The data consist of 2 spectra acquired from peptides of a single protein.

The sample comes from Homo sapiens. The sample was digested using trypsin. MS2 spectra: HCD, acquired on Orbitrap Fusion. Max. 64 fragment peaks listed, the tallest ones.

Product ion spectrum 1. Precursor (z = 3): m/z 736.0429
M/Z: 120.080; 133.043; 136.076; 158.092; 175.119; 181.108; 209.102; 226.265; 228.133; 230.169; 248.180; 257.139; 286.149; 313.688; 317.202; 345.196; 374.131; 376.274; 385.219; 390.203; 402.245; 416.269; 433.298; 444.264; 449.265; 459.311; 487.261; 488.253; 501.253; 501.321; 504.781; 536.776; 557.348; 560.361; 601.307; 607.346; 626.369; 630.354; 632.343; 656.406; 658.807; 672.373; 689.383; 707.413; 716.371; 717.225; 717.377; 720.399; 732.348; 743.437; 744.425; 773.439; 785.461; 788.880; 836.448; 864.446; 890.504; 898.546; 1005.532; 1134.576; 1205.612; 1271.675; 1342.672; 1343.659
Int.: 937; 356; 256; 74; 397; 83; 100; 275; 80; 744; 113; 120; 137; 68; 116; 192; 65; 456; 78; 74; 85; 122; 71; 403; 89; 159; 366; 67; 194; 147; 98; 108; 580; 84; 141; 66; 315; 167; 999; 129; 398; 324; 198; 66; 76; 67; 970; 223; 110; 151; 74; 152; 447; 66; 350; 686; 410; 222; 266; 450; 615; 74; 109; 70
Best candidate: [TMT6plex]-DVIC[Carbamidomethyl]FHAEDFLEVVQR
Confidence: very strong
Runners-up: none
Peaks accounted for: [(175.119, "y_1"), (402.245, "y_3"), (630.354, "y_5"), (743.437, "y_6"), (890.504, "y_7"), (1005.532, "y_8"), (1134.576, "y_9"), (1205.612, "y_10"), (1342.672, "y_11"), (345.196, "b_1"), (444.264, "b_2"), (557.348, "b_3"), (717.377, "b_4"), (864.446, "b_5"), (501.253, "b_6++"), (536.776, "b_7++"), (658.807, "b_9++"), (732.348, "b_10++"), (788.880, "b_11++"), (158.092, "y_1-NH3"), (286.149, "y_2-NH3"), (385.219, "y_3-NH3"), (317.202, "a_1"), (416.269, "a_2"), (689.383, "a_4"), (836.448, "a_5"), (181.108, "int HA-CO"), (209.102, "int HA"), (228.133, "int VQ"), (390.203, "int FLE"), (120.080, "immonium F"), (133.043, "immonium C(cam)"), (230.169, "whole tag")]

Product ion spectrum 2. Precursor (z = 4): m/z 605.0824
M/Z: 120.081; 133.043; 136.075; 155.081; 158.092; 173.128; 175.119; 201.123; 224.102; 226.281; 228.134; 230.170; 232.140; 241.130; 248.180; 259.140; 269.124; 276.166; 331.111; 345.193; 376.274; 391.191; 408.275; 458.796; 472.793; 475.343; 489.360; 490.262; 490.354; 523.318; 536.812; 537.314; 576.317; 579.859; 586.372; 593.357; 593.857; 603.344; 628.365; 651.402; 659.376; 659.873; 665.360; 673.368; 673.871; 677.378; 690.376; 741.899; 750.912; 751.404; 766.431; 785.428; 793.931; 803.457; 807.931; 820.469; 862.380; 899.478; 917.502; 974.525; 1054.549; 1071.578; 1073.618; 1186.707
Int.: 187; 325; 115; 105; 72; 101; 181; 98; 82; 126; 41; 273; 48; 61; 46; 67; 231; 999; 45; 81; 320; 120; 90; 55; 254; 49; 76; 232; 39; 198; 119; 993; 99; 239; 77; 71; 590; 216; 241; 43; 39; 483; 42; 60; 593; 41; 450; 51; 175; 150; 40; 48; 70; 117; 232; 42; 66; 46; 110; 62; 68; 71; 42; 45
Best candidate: [TMT6plex]-DLK[TMT6plex]EELC[Carbamidomethyl]PGNLSLVDTR
Confidence: very strong
Runners-up: none
Peaks accounted for: [(175.119, "y_1"), (276.166, "y_2"), (391.191, "y_3"), (490.262, "y_4"), (603.344, "y_5"), (690.376, "y_6"), (803.457, "y_7"), (917.502, "y_8"), (974.525, "y_9"), (1071.578, "y_10"), (345.193, "b_1"), (408.275, "b_3++"), (472.793, "b_4++"), (1073.618, "b_5"), (537.314, "b_5++"), (1186.707, "b_6"), (593.857, "b_6++"), (673.871, "b_7++"), (750.912, "b_9++"), (807.931, "b_10++"), (158.092, "y_1-NH3"), (259.140, "y_2-NH3"), (1054.549, "y_10-NH3"), (665.360, "b_7-NH3++"), (741.899, "b_9-H2O++"), (155.081, "int PG"), (173.128, "int LS-CO"), (201.123, "int LS"), (228.134, "int NL"), (269.124, "int PGN"), (133.043, "immonium C(cam)"), (230.170, "whole tag")]

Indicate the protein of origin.
Lysine-specific demethylase RSBN1L (RSBN1L, Q6PCB5).

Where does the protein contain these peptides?
DVICFHAEDFLEVVQR (607-622), DLKEELCPGNLSLVDTR (812-828).

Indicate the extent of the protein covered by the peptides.
Out of 846 residues, 33; that is 4%.